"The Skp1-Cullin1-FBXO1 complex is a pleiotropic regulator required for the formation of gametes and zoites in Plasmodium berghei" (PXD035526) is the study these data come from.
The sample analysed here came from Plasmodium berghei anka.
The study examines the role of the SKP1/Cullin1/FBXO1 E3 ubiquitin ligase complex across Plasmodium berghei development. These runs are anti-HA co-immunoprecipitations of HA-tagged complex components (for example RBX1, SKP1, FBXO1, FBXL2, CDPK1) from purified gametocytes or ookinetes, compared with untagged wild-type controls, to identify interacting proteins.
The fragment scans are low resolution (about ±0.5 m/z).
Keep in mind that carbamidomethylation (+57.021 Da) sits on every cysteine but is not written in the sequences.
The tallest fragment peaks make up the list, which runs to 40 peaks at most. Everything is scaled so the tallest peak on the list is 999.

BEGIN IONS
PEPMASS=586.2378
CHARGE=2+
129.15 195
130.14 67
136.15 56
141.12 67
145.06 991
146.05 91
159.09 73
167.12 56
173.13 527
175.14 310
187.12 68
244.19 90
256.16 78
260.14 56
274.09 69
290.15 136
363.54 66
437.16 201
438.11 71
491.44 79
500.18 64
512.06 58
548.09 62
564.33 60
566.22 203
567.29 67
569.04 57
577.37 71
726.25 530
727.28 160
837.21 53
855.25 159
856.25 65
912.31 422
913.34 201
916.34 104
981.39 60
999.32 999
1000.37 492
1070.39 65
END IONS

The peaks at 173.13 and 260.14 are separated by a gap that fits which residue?
Delta = 87.01; match: serine (S) (residue mass 87.03).

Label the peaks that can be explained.
175.14 -> y1; 290.15 -> y2; 437.16 -> y3; 566.22 -> y4; 726.25 -> y5; 363.54 -> y5²⁺; 855.25 -> y6; 912.31 -> y7; 999.32 -> y8; 500.18 -> y8²⁺; 1070.39 -> y9; 173.13 -> b2; 260.14 -> b3; 837.21 -> y6-H2O; 981.39 -> y8-H2O; 145.06 -> a2; 577.37 -> prec-H2O²⁺; 438.11 -> y3 isotope; 567.29 -> y4 isotope; 727.28 -> y5 isotope; 856.25 -> y6 isotope; 913.34 -> y7 isotope; 1000.37 -> y8 isotope

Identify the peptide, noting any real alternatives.
TASGECEFDR 0.99

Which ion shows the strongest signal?
You are looking at y8 at m/z 999.32, which corresponds to the last 8 residues (SGECEFDR), charge 1+.